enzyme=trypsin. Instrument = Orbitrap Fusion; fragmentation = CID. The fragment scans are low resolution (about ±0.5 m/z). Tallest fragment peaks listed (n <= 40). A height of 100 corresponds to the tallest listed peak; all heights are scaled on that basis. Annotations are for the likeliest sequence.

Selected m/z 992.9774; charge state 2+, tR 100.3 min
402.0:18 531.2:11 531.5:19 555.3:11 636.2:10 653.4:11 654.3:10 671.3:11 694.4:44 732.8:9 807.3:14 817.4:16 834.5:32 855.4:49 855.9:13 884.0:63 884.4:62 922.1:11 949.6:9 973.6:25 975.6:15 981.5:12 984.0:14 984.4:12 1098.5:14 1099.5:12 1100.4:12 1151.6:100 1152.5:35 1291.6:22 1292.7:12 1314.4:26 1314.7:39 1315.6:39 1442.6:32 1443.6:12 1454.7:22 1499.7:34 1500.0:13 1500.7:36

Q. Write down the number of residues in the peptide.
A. Peptide length = 17 residues.

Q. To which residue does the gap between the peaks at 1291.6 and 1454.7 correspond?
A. A gap of 163.1 fits tyrosine (Y), residue mass 163.1.

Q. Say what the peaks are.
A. {"402.0": "y3 +VQR", "531.5": "y4 +E", "694.4": "y5 +Y", "807.3": "y6 +L", "1151.6": "y9 +C[Carbamidomethyl]PS", "1314.7": "y10 +Y", "1442.6": "y11 +Q", "1499.7": "y12 +G", "855.4": "y14^2 +PL", "884.0": "y15^2 +G", "671.3": "b7", "834.5": "b8 +Y", "1291.6": "b12", "1454.7": "b13 +Y", "973.6": "y8-18", "653.4": "b7-18", "817.4": "b8-17", "984.0": "p-18^2", "1152.5": "y9 13C", "1292.7": "b12 13C", "1315.6": "y10 13C", "1443.6": "y11 13C"}

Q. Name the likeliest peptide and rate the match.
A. AFGPLGQYC[Carbamidomethyl]PSLYEVQR
Estimated confidence: firm, 99%